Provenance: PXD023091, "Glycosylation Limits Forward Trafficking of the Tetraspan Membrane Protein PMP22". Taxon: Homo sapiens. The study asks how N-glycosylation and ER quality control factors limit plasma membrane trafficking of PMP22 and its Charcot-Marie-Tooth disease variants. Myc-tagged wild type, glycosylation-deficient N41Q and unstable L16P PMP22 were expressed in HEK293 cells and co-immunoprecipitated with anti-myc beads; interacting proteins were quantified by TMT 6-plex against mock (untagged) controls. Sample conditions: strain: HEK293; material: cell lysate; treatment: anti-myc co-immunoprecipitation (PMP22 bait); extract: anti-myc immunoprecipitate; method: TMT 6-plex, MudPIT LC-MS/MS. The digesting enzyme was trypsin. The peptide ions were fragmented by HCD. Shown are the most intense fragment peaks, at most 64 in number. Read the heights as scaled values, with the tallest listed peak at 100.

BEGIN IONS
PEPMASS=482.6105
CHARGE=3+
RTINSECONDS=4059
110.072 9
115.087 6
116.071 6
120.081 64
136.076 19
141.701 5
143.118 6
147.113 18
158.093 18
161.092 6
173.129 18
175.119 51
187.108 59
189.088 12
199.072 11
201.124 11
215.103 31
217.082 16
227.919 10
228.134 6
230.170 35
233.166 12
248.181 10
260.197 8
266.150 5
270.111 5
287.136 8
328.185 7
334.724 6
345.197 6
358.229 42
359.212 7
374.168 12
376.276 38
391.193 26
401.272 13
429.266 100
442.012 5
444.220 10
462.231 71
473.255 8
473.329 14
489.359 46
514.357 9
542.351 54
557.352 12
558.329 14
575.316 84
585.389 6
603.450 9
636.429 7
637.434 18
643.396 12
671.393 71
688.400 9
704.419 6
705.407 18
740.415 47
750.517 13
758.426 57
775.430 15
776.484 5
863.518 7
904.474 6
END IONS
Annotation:
* 175.119 = y1
* 391.193 = y3
* 462.231 = y4
* 575.316 = y5
* 688.400 = y6
* 775.430 = y7
* 904.474 = y8
* 358.229 = b1
* 429.266 = b2
* 542.351 = b3
* 671.393 = b4
* 758.426 = b5
* 158.093 = y1-NH3
* 287.136 = y2-NH3
* 374.168 = y3-NH3
* 444.220 = y4-H2O
* 740.415 = b5-H2O
* 401.272 = a2
* 514.357 = a3
* 643.396 = a4
* 173.129 = int. SI-CO
* 189.088 = int. ES-CO
* 199.072 = int. ES-H2O
* 201.124 = int. SI
* 217.082 = int. ES
* 230.170 = whole tag
Candidates, best first:
1. [TMT6plex]-QALESILASER	confident, 99%
Calculated monoisotopic mass: 1444.8088 Da; Species: Homo sapiens; Observed mass: 1444.810 Da; Residues the ladder does not order: S9-E10